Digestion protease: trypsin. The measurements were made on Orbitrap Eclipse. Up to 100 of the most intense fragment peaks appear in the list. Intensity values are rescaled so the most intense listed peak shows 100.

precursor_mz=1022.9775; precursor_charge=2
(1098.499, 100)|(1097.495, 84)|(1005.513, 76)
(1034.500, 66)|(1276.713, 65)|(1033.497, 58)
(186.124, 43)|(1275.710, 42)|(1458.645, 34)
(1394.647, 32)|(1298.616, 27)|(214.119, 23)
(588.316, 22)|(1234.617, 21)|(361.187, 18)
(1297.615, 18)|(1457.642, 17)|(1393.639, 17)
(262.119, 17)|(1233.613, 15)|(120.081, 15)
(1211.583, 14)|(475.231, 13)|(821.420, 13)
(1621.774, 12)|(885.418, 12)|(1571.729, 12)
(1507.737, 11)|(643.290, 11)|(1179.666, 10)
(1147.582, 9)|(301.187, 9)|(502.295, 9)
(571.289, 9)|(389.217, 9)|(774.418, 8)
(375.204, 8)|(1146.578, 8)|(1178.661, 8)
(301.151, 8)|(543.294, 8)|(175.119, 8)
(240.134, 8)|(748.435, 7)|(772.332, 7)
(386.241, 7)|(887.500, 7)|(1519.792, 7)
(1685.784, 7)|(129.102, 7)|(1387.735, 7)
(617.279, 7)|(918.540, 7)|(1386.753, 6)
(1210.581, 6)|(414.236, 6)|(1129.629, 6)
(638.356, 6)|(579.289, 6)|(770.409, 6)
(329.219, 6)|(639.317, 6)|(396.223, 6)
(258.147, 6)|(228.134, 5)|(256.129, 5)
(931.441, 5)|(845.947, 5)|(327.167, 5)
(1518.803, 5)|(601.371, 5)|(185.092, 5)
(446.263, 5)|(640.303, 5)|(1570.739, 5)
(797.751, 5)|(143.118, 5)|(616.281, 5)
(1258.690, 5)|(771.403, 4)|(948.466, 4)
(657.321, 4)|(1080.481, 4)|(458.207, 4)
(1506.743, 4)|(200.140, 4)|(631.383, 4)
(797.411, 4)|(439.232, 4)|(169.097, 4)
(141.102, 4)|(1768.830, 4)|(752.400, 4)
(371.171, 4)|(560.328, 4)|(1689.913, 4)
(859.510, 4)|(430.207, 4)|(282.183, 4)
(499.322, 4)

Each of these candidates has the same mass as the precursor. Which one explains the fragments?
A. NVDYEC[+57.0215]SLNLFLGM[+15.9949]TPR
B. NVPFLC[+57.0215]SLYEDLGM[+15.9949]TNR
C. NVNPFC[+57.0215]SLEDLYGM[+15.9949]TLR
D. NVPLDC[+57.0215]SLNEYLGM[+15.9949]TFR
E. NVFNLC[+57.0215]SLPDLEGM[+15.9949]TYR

E (NVFNLC[+57.0215]SLPDLEGM[+15.9949]TYR). Matched b and y fragment ions: 2 for A, 2 for B, 3 for C, 2 for D and 15 for E.

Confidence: 99%
Ion assignments: 120.08 imm(F), 175.12 y1, 186.12 a2, 214.12 b2, 361.19 b3, 375.20 FNL internal, 439.23 y3, 458.21 b4-NH3, 475.23 b4, 571.29 b5-NH3, 579.29 y5-CH4SO, 588.32 b5, 640.30 y11-H2O 2+, 643.29 y5, 772.33 y6, 821.42 y7-CH4SO, 885.42 y7, 931.44 b8-NH3, 948.47 b8, 1033.50 y9-CH4SO, 1034.50 y9-CH4SO isotope, 1080.48 y9-NH3, 1097.50 y9, 1098.50 y9 isotope, 1146.58 y10-CH4SO, 1147.58 y10-CH4SO isotope, 1210.58 y10, 1233.61 y11-CH4SO, 1234.62 y11-CH4SO isotope, 1297.62 y11, 1298.62 y11 isotope, 1393.64 y12-CH4SO, 1457.64 y12, 1570.74 y13